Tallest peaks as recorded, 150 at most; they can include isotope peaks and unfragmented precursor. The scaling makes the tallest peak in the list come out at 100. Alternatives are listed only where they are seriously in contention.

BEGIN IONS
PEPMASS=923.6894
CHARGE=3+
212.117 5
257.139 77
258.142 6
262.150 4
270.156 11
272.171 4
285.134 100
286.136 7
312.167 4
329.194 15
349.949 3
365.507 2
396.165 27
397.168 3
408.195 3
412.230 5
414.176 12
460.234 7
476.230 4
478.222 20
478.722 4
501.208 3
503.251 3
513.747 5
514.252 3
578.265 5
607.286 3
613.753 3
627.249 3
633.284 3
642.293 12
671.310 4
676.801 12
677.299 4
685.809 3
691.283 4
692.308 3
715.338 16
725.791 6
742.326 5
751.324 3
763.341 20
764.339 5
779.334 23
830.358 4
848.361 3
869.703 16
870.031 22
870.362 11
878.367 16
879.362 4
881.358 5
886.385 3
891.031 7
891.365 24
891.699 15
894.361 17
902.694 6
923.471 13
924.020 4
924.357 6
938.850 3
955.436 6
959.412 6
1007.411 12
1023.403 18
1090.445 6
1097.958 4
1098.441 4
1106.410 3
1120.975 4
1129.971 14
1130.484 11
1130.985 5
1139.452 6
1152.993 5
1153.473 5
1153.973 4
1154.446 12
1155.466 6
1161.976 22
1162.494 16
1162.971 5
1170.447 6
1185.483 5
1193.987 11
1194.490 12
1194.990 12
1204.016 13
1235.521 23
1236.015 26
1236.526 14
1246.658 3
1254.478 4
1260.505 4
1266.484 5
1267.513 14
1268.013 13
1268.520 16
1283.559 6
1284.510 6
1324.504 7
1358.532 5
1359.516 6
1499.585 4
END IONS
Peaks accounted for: 272.171 y(2); 329.194 y(3); 476.230 y(4); 692.308 y(6); 779.334 y(7); 894.361 y(8); 1023.403 y(9); 1170.447 y(10); 285.134 b(2); 414.176 b(3); 501.208 b(4); 408.195 b(7)(2+); 627.249 b(11)(2+); 691.283 b(13)(2+); 312.167 y(3)-NH3; 412.230 y(4)-CH4SO; 715.338 y(7)-CH4SO; 830.358 y(8)-CH4SO; 959.412 y(9)-CH4SO; 1324.504 y(12)-CH4SO; 1193.987 y(23)-H3PO4(2+); 1267.513 y(24)-H3PO4(2+); 396.165 b(3)-H2O; 955.436 b(9)-H3PO4; 478.222 b(9)-H3PO4(2+); 513.747 b(10)-H3PO4(2+); 578.265 b(11)-H3PO4(2+); 1283.559 b(13)-H3PO4; 642.293 b(13)-H3PO4(2+); 685.809 b(14)-H3PO4(2+); 725.791 b(14)-H2O(2+); 751.324 b(15)-H3PO4(2+); 1098.441 b(21)-H3PO4(2+); 257.139 a(2); 891.031 p-H3PO4(3+); 258.142 a(2) 13C; 286.136 b(2) 13C; 397.168 b(3)-H2O 13C; 478.722 b(9)-H3PO4(2+) 13C; 514.252 b(10)-H3PO4(2+) 13C; 1194.490 y(23)-H3PO4(2+) 13C; 1194.990 y(23)-H3PO4(2+) 13C2; 1268.013 y(24)-H3PO4(2+) 13C; 1268.520 y(24)-H3PO4(2+) 13C2
Peptide call: HFESTGRAS(ph)AEGASMM(ox)EDSSEM(ox)GPR
Reliability: leaning, 65%
Competing matches: HFESTGRAS(ph)AEGASM(ox)MEDSSEM(ox)GPR [doubtful, 20%]; HFEST(ph)GRASAEGASMM(ox)EDSSEM(ox)GPR [doubtful, 5%]
These differ only in where the modification sits.

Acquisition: This sample is of Xenopus tropicalis origin. The sample: material: whole embryo lysate, soluble fraction; genotype: mink1 crispant; treatment: Cas9 with mink1 sgRNA injection; time: stage 10. Acquisition was done on LTQ Orbitrap Elite.